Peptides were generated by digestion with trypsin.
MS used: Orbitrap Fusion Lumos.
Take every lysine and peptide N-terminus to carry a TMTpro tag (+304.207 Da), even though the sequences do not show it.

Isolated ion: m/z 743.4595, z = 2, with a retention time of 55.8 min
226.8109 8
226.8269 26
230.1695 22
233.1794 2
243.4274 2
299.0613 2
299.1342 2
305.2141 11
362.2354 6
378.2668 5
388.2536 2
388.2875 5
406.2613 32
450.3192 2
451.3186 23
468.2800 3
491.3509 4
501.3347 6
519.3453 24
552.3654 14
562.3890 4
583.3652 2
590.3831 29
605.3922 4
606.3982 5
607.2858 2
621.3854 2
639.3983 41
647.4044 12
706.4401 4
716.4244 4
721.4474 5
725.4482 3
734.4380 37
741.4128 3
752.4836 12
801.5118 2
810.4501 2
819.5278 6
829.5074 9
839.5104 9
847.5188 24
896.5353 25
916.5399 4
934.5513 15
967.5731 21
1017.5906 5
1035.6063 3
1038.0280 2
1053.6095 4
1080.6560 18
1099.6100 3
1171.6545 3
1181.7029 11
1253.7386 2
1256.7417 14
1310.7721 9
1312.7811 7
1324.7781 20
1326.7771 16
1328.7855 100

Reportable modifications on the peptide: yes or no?
No reportable modification.

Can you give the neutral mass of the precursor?
The calculation (m/z − 1.00728) × 2 returns 1484.904 Da.

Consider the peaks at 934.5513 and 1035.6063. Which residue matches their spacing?
The interval measures 101.0550 and matches threonine (T), residue mass 101.0477.

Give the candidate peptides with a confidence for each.
TLAGSISTK
Probability correct: 0.99

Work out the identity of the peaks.
  305.2141 cleaved tag
  378.2668 a1
  406.2613 b1
  451.3186 y1
  491.3509 a2
  501.3347 b2-H2O
  519.3453 b2
  552.3654 y2
  562.3890 a3
  590.3831 b3
  621.3854 y3-H2O
  639.3983 y3
  647.4044 b4
  706.4401 a5
  716.4244 b5-H2O
  734.4380 b5
  752.4836 y4
  819.5278 a6
  829.5074 b6-H2O
  839.5104 y5
  847.5188 b6
  896.5353 y6
  916.5399 b7-H2O
  934.5513 b7
  967.5731 y7
  1017.5906 b8-H2O
  1035.6063 b8
  1080.6560 y8

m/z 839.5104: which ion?
The identity of the m/z 839.5104 peak is y5: the last 5 residues (SISTK), charge 1+.

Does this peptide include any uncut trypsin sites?
There are none.

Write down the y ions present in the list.
y1, y2, y3, y4, y5, y6, y7 and y8.

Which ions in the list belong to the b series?
b1, b2, b3, b4, b5, b6, b7 and b8.